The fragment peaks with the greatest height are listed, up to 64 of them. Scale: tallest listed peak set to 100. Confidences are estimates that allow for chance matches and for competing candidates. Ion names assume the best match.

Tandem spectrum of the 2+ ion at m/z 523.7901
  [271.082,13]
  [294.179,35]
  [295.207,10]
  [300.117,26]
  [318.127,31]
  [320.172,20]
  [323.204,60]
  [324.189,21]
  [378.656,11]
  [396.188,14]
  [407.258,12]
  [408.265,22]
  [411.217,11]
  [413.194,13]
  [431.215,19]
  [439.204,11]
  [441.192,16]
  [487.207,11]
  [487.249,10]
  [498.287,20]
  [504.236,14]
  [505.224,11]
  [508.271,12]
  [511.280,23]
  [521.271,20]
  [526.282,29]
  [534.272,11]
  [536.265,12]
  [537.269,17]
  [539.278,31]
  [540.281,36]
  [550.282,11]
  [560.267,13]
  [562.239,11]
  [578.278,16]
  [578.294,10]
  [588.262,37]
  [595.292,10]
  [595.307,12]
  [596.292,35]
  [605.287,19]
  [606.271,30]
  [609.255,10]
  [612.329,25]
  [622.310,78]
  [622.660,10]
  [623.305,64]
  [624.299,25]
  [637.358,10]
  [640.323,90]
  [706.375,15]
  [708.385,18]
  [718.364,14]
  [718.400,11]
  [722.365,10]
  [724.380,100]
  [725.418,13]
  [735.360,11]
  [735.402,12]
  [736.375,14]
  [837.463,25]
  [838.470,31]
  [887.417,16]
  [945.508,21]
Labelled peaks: no ion series assigned
Proposed peptide: unidentified
Neutral mass: 1045.566 Da

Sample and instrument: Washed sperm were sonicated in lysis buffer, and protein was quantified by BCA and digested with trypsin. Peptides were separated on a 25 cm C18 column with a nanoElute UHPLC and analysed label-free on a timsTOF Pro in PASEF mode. The sample: organism: Macaca fascicularis; material: sperm. The digestion used trypsin. The instrument used was timsTOF Pro.